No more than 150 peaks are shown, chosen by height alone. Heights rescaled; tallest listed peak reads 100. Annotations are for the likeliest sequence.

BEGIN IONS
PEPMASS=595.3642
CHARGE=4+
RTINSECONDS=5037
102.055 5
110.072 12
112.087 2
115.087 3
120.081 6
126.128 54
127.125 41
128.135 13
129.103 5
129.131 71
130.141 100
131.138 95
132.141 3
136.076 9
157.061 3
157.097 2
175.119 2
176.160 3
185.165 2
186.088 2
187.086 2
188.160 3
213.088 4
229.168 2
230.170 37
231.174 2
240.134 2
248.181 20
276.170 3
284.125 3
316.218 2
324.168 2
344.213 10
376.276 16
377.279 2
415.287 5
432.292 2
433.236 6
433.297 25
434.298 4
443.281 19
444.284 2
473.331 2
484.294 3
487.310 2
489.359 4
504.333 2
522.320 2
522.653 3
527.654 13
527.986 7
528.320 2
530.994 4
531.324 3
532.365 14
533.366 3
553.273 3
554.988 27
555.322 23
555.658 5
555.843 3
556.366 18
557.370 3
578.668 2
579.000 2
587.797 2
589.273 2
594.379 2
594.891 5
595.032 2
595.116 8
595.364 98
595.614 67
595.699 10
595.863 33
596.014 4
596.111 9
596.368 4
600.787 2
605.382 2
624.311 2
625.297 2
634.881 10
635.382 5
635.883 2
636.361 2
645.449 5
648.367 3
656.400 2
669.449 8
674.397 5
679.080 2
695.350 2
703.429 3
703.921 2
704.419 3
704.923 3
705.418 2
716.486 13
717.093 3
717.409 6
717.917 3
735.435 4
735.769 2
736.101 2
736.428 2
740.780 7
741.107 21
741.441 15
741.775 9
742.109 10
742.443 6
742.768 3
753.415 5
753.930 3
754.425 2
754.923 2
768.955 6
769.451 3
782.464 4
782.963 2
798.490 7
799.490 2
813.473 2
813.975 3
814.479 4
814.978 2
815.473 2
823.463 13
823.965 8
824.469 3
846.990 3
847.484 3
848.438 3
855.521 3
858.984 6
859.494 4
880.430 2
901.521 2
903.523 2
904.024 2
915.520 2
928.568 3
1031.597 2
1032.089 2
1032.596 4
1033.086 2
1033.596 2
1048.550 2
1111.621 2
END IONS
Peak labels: y1 +K[TMT6plex] at 376.276; y2 +G at 433.297; y3 +V at 532.365; y4 +L at 645.449; y5 +A at 716.486; y7 +PD at 928.568; y10^2 +PSR at 634.881; y13^3 +GVR at 527.654; y17^3 at 679.080; b1 +[TMT6plex]-N at 344.213; b2 +V at 443.281; b3 +L at 556.366; b4 +L at 669.449; b5 +E at 798.490; b6 +G at 855.521; b8^2 +VR at 555.843; b11^3 +PSR at 484.294; b13^3 +PD at 554.988; b14^3 +A at 578.668; y11-H2O^2 at 703.921; y11-NH3^2 at 704.419; y13-NH3^2 at 782.464; y14-NH3^2 at 846.990; y15-NH3^2 at 903.523; b13-NH3^2 at 823.463; b14-NH3^2 at 858.984; b15-NH3^2 at 915.520; a1 at 316.218; a2 at 415.287; p^4 at 595.364; int(GV-CO) at 129.103; int(GV) at 157.097; int(PD) at 213.088; int(PDA) at 284.125; int(PSRPD) at 553.273; int(PSRPDA) at 624.311; Imm-E at 102.055; Imm-R-NH3 at 112.087; intact tag at 230.170; tag reporter at 126.128; tag reporter at 127.125; tag reporter at 128.135; tag reporter at 129.131; tag reporter at 130.141; tag reporter at 131.138; tag reporter 13C at 132.141; intact tag 13C at 231.174; y1 13C at 377.279; y2 13C at 434.298; b2 13C at 444.284; y13^3 13C at 527.986; y13^3 13C2 at 528.320; y3 13C at 533.366; b13^3 13C at 555.322; b13^3 13C2 at 555.658; b3 13C at 557.370; b14^3 13C at 579.000; p^4 13C at 595.614; p^4 13C2 at 595.863; p^4 13C3 at 596.111; y10^2 13C at 635.382; y10^2 13C2 at 635.883; y11-NH3^2 13C at 704.923; y11-NH3^2 13C2 at 705.418; y13-NH3^2 13C at 782.963; b5 13C at 799.490; b13-NH3^2 13C at 823.965; b13-NH3^2 13C2 at 824.469; y15-NH3^2 13C at 904.024
Leading candidate: [TMT6plex]-NVLLEGVRPSRPDALVGK[TMT6plex] (confidence 99%)
Modified residues: a TMT 6/10/11-plex tag on the N-terminus and a TMT 6/10/11-plex tag on K18 | Elemental formula: C100[13C]8H186N28[15N]2O29 | Theoretical neutral mass: 2377.4211 Da | Precursor error: +2.8 ppm | Intensity explained: 75% | Source protein: Complement C3 (C3, A0A8C0NYP3) | Species: Canis lupus | Precursor neutral mass: 2377.428 Da | Residues whose order the peaks leave open: V7-R8, P9-R11, P12-D13

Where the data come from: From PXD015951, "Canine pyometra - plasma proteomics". The material is from Canis lupus familiaris. Plasma proteome profiles of dogs with pyometra, a uterine inflammatory disease from secondary bacterial infection, were compared with clinically healthy dogs. Six healthy and six affected bitches were analysed with TMT sixplex labelling, with a pooled internal standard in each set. Sample conditions: material: blood plasma. Peptides were generated by digestion with trypsin. Recorded on Q Exactive Plus.